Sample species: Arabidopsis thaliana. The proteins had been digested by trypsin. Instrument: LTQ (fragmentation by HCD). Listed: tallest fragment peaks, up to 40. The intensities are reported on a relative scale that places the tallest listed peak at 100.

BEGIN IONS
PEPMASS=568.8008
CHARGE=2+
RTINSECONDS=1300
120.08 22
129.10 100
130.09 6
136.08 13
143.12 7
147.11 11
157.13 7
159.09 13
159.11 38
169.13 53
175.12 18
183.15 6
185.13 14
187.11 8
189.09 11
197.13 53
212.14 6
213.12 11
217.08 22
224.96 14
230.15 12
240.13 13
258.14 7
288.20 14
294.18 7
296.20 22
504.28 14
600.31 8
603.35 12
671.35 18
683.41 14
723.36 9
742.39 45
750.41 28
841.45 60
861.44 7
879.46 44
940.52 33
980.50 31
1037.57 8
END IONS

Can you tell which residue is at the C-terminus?
The residue is arginine (R).

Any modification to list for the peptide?
Yes, record carbamidomethylation on the N-terminus.

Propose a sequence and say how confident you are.
[+57.0215]-VTEFVSELR (85%)

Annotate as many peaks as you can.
{"120.08": "imm(F)", "129.10": "a1", "175.12": "y1", "230.15": "a2", "240.13": "b2-H2O", "258.14": "b2", "288.20": "y2", "504.28": "y4", "603.35": "y5", "750.41": "y6", "861.44": "y7-H2O", "879.46": "y7", "980.50": "y8"}